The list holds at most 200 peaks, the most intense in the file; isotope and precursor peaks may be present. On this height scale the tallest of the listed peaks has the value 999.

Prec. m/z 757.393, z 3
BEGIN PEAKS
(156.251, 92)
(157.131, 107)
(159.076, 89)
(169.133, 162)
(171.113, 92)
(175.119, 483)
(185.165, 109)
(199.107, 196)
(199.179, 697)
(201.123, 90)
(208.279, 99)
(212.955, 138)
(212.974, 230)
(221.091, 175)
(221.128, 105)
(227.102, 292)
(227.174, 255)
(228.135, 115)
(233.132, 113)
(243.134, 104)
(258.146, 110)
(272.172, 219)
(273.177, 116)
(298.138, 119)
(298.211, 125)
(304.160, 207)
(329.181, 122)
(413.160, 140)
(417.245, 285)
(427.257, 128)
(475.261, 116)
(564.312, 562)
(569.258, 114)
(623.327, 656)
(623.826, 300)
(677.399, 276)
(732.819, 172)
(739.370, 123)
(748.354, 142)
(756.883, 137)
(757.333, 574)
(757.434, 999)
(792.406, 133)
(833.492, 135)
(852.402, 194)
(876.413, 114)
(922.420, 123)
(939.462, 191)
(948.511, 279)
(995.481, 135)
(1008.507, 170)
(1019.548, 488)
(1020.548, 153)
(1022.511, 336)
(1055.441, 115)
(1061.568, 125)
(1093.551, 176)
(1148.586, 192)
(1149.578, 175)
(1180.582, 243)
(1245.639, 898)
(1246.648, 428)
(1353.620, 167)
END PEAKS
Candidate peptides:
* IIAEGANGPTTPEADK[+27.9949]IFLER 90%
Modifications: formylation on K16
Elemental formula: C100H160N26O34
Calculated monoisotopic mass: 2269.1590 Da
Protein match: Glutamate dehydrogenase 1, mitochondrial (GLUD1, P00366)
Position in protein: 400-420
Protein's organism: Bos taurus
Precursor neutral mass: 2269.157 Da
Order taken from the database: G5-T11
Peak labels: 175.12: y1, 304.16: y2, 417.25: y3, 564.31: y4, 677.40: y5, 833.49: y6, 948.51: y7, 1019.55: y8, 1148.59: y9, 1245.64: y10, 623.33: y10(2+), 1022.51: y19(2+), 227.17: b2, 298.21: b3, 427.26: b4, 792.41: y14-18(2+), 1008.51: b11-17, 199.18: a2, 171.11: internal-PT-28, 199.11: internal-PT, 227.10: internal-PE, 243.13: internal-LE, 298.14: internal-PEA, 569.26: internal-PEADK[+27.9949], 623.83: y10(2+) 13C, 1020.55: y8 13C, 1246.65: y10 13C

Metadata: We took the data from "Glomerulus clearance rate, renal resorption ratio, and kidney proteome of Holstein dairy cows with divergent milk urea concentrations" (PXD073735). Sample source (organism): Bos taurus. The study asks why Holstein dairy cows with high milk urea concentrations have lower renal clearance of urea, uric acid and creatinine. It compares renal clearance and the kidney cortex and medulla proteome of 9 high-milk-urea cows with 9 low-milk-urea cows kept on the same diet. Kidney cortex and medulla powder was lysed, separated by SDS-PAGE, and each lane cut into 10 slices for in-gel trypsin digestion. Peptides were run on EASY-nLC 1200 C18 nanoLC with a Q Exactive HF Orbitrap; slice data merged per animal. Sample conditions: strain: German Holstein; material: kidney cortex and medulla; medium: total mixed ration, 15% crude protein. Digestion protease: trypsin. Data acquired on Q Exactive HF.